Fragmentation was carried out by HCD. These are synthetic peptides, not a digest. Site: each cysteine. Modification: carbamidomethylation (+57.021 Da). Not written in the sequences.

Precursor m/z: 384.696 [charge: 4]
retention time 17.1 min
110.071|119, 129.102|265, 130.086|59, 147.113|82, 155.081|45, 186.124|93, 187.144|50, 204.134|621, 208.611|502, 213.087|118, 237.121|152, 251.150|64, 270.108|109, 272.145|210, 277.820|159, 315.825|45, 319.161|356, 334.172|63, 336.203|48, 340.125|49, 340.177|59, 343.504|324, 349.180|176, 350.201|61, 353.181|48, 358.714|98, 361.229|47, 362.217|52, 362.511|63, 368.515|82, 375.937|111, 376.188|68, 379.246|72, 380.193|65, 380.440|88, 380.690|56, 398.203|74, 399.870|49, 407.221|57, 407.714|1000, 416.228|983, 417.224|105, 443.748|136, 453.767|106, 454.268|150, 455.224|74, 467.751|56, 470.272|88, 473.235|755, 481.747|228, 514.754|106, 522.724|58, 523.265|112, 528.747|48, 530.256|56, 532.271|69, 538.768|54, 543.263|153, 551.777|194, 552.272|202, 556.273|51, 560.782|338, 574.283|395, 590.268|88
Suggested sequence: KLHISHDMTGPDGK
Match confidence: 0.99
Modified residues: none
Formula: C65H106N20O21S
Cleavages seen: 10 of 13
Observed mass: 1534.755 Da
Order taken from the database: K1-H3, S5-H6
Peak assignments: 110.071 = imm(H), 129.102 = y1-H2O, 130.086 = y1-NH3, 147.113 = y1, 155.081 = internal GP, 186.124 = y2-H2O, 204.134 = y2, 208.611 = y4(2+), 213.087 = internal PD, 237.121 = y5(2+), 251.150 = internal LH, 270.108 = internal GPD, 277.820 = b7(3+), 319.161 = y3, 340.125 = internal SHD, 350.201 = b6-NH3(2+), 358.714 = b6(2+), 362.217 = b3-NH3, 379.246 = b3, 380.193 = precursor-H2O(4+), 380.440 = precursor-NH3(4+), 380.690 = precursor-NH3(4+) iso1, 398.203 = y4-H2O, 407.221 = b7-H2O(2+), 407.714 = b7-NH3(2+), 416.228 = b7(2+), 455.224 = y5-H2O, 473.235 = y5, 481.747 = b8(2+), 522.724 = y10(2+), 523.265 = b9-H2O(2+), 532.271 = b9(2+), 551.777 = b10-H2O(2+), 552.272 = b10-NH3(2+), 556.273 = y6-H2O, 560.782 = b10(2+), 574.283 = y6